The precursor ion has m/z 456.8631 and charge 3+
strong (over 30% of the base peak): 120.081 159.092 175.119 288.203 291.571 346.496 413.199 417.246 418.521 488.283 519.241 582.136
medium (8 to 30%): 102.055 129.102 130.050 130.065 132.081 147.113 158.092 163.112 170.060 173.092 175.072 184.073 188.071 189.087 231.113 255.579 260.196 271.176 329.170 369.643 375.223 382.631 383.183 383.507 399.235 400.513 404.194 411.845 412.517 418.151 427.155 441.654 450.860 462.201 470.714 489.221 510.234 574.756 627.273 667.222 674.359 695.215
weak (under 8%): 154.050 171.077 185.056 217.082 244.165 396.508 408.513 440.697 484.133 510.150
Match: DSEPDLWAELR with a calcium ion in place of two protons (+37.947 Da); the site is not settled
Probability correct: 90%
Measured neutral mass: 1367.567 Da
Peak annotations: E immonium (102.055); y1-NH3+ (158.092); W immonium (159.092); a2+ (175.072); y1+ (175.119); b2-H2O+ (185.056); SE-CO internal (189.087); SE internal (217.082); y2-NH3+ (271.176); y2+ (288.203); y5-NH3++ (329.170); y8+++ (346.496); y3-H2O+ (399.235); y3+ (417.246); y10+++ (418.521); precursor-H2O+++ (450.860); y7-NH3++ (462.201); y7++ (470.714); y4+ (488.283); y8-H2O++ (510.234); y8++ (519.241); y9-H2O++ (574.756); b5+ (582.136); y10++ (627.273); a6+ (667.222); y5+ (674.359); b6+ (695.215)

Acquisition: The material is from Salmo salar. The proteins had been digested by trypsin. Mass spectrometer: Q Exactive. Fragmentation method: HCD.